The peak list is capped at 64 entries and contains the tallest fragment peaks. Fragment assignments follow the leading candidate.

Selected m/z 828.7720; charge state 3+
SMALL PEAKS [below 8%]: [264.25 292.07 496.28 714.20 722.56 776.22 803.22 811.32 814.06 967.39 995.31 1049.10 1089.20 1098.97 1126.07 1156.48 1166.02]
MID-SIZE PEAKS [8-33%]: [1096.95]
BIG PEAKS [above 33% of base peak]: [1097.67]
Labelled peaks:
1096.95	y19 2+
967.39	y17 2+
1166.02	y20 2+
292.07	b2
811.32	y7
264.25	a2
496.28	y4
Top candidate: [Carbamidomethyl]-PHPYPALTPEQKKELSDIAHR
Est. probability: 30%
Also possible: PH[Carbamidomethyl]PYPALTPEQKKELSDIAHR (confidence 10%)

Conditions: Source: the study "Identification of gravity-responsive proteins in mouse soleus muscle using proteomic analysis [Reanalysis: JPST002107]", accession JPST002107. organism=Mus musculus. Protein digestion was performed with trypsin. Spectra were acquired by CID fragmentation; the instrument was LTQ Orbitrap Elite. Fragment tolerance: 0.5 m/z.